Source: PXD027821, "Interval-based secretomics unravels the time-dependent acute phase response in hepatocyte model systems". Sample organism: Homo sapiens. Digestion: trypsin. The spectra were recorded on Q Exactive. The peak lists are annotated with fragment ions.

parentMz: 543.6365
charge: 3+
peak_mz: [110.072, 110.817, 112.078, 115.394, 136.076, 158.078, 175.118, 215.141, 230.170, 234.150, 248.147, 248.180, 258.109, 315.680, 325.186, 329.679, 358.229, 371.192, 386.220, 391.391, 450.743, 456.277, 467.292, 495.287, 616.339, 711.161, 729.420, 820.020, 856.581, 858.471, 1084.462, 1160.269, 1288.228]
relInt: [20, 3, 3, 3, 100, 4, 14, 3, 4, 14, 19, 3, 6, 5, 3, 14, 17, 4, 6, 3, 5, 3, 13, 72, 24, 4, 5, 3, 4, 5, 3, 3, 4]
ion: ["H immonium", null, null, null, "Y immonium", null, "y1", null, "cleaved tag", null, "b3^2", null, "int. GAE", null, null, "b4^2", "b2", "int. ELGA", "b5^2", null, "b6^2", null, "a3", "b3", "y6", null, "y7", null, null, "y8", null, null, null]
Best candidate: (tmt)-AGHYLELGAEIAR
ID confidence: 99%
Calculated mass: 1627.8885 Da | Precursor mass error: -0.5 ppm | Matched intensity: 83% | Bond coverage: 7 of 12 | Source protein: Mannosyl-oligosaccharide 1,2-alpha-mannosidase IB (MAN1A2, O60476) | Order not fixed by the main ion series: A1-G2, G8-A12